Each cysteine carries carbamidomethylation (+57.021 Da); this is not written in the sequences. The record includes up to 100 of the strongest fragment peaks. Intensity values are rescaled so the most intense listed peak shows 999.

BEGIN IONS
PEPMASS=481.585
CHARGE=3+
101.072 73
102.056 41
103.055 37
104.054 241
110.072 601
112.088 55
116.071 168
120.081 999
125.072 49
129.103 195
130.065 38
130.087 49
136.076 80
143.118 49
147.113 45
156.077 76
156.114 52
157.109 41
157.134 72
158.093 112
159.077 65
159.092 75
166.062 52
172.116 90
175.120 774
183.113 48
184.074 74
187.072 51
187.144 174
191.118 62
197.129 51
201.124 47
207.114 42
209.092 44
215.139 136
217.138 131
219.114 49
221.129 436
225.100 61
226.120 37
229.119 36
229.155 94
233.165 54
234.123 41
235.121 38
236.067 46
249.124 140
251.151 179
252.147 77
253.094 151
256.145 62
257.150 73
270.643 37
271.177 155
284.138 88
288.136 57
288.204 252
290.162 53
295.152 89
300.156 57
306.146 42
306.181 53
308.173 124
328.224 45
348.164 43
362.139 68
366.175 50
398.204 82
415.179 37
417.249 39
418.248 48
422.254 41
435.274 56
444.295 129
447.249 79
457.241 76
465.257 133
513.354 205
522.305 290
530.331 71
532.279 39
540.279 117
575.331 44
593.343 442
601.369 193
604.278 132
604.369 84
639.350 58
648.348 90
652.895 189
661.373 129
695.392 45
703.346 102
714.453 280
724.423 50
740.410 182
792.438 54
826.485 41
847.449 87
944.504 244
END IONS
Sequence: NKVDM[Oxidation]VFASFIR, probability 0.99
Chemical formula: C65H103N17O18S; Calculated mass: 1441.7388 Da; Explained intensity: 38%; Cleavages seen: 8 of 11; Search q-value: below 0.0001; Organism: Neurospora crassa; Neutral mass: 1441.733 Da; Residues whose order the peaks leave open: N1-D4
What each peak is:
immonium F: 120.081
y1+: 175.120
y5+: 593.343
y4+: 522.305
y2+: 288.204
immonium M: 104.054
y6+: 740.410
y2-NH3+: 271.177
b5+: 604.278
b5-CH4SO+: 540.279
y1-NH3+: 158.093
b6+: 703.346
b4+: 457.241
internal-VDM[Oxidation]: 362.139
b6-CH4SO+: 639.350
internal-FAS-H2O: 288.136
y3+: 435.274
immonium R-NH3: 112.088
y3-NH3+: 418.248
y5-H2O+: 575.331
internal-FAS: 306.146
y1-H2O+: 157.109
b2-NH3+: 226.120

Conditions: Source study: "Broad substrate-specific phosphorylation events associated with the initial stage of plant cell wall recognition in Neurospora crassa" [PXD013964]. Sample organism: Neurospora crassa. Conditions of this sample: strain: FGSC 2489; genotype: wild type; medium: Vogel's salts, pre-grown on 2% sucrose; treatment: cellobiose; dose: 0.5%; time: 2 minute. Proteolytic enzyme: trypsin. Which instrument? Q Exactive.